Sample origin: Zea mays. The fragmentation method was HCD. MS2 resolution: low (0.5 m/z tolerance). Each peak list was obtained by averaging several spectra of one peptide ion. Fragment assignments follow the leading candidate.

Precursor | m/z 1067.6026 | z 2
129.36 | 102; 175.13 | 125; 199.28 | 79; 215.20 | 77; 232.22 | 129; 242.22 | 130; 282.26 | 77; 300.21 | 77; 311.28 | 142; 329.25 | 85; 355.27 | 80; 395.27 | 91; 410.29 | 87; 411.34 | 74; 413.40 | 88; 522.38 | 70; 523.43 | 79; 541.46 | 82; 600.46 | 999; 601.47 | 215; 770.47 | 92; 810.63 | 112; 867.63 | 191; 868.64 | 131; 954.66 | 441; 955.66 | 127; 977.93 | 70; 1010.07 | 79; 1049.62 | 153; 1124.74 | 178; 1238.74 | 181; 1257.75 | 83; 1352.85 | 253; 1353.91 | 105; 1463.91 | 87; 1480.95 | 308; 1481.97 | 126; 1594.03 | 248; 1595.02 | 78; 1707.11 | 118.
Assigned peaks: 175.13 y1, 232.22 y2, 600.46 y6, 810.63 y8, 867.63 y9, 954.66 y10, 1124.74 y12, 1238.74 y13, 1352.85 y14, 1480.95 y15, 1594.03 y16, 1707.11 y17, 242.22 b2, 329.25 b3, 541.46 b5, 215.20 y2-NH3, 1463.91 y15-NH3, 311.28 b3-H2O, 410.29 b4-H2O, 523.43 b5-H2O, 1049.62 b10-H2O or y11-H2O, 601.47 y6 isotope, 955.66 y10 isotope, 1353.91 y14 isotope, 1481.97 y15 isotope, 1595.02 y16 isotope
Candidate sequences:
1) LQSVLLQNNGISGPIPGTIGR	very high
Calculated mass: 2133.1906 Da | Explained intensity: 80% | Residues the ladder does not order: L1-Q2, G10-I11, P14-I15, P16-I19